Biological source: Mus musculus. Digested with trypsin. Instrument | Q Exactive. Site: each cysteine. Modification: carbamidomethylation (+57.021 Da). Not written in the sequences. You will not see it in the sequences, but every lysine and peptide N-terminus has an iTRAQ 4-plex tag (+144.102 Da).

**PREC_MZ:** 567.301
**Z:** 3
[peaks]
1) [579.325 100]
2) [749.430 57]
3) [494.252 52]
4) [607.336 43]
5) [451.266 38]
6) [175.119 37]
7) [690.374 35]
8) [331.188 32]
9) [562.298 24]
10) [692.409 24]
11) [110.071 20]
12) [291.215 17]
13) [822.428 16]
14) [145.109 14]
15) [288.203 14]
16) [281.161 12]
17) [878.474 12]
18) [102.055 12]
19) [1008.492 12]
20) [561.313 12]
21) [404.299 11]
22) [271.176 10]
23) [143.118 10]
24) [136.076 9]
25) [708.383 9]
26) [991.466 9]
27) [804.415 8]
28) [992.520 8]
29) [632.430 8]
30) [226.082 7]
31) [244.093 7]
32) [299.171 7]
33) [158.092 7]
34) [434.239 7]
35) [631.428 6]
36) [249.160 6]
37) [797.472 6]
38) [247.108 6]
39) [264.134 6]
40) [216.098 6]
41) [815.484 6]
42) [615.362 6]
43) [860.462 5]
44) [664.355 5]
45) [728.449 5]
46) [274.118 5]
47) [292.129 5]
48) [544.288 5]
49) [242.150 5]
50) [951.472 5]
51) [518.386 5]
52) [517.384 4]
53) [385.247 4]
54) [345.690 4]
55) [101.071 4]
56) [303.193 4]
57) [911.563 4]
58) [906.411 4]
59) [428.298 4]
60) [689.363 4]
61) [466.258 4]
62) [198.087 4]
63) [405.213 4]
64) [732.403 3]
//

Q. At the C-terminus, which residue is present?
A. Arginine (R).

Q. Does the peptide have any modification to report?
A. No, none.

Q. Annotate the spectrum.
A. {"175.119": "y1", "288.203": "y2", "451.266": "y3", "579.325": "y4", "692.409": "y5", "749.430": "y6", "878.474": "y7", "992.520": "y8", "331.188": "b1", "494.252": "b2", "607.336": "b3", "708.383": "b4", "822.428": "b5", "951.472": "b6", "1008.492": "b7", "158.092": "y1-NH3", "271.176": "y2-NH3", "434.239": "y3-NH3", "561.313": "y4-H2O", "562.298": "y4-NH3", "732.403": "y6-NH3", "860.462": "y7-H2O", "690.374": "b4-H2O", "804.415": "b5-H2O", "991.466": "b7-NH3", "303.193": "a1", "466.258": "a2", "198.087": "internal TN-H2O", "216.098": "internal TN", "226.082": "internal NE-H2O", "242.150": "internal IQ", "244.093": "internal NE", "264.134": "internal QY-CO", "292.129": "internal QY", "299.171": "internal GIQ", "405.213": "internal IQY", "101.071": "imm Q", "102.055": "imm E", "136.076": "imm Y", "145.109": "intact tag"}

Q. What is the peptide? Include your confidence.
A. {"WYLTNEGIQYLR": "very strong, 99%"}

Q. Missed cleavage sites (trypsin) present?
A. None present.